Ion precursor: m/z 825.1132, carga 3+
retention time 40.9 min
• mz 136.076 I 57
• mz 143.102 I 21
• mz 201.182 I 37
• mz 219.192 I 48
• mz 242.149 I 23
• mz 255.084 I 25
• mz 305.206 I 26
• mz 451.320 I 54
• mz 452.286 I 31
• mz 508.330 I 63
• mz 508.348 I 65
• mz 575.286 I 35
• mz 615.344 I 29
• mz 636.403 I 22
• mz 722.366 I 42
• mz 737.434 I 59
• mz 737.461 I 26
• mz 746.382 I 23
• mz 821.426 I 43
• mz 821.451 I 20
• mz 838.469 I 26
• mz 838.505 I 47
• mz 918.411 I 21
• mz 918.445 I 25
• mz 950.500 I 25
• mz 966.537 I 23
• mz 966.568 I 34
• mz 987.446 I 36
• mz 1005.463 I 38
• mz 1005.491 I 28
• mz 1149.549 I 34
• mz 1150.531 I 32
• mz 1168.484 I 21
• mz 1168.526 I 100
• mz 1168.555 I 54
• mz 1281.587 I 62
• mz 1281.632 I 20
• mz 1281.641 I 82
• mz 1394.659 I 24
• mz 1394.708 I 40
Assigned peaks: imm Y at 136.08 | internal LQ at 242.15 | y1 at 451.32 | b1 at 452.29 | y2 at 508.35 | b2 at 615.34 | y3 at 636.40 | y4 at 737.43 | b3 at 746.38 | y5-NH3 at 821.45 | y5 at 838.51 | b5 at 918.45 | y6 at 966.57 | b6-H2O at 987.45 | b6 at 1005.46 | b7-H2O at 1150.53 | b7 at 1168.53 | b8 at 1281.63 | b9 at 1394.71
Suggested sequence: [iTRAQ8plex]-FYMGDSYIILQTTQGK[iTRAQ8plex]
Match probability: 99%
Modified residues: an iTRAQ 8-plex tag on the N-terminus and an iTRAQ 8-plex tag on K16; Formula: C99[13C]14H177N25[15N]2O32S; Calculated monoisotopic mass: 2472.3184 Da; Mass error: -0.3 ppm; Neutral mass: 2472.318 Da

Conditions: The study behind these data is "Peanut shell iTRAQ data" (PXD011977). The material is from Arachis hypogaea. Recorded for this sample: run type: fraction series; material: shell; extract: high-pH reversed-phase peptide fraction; itraq channels: mixed treatment conditions. Protease used: trypsin. The experiment used TripleTOF 5600 as its mass spectrometer.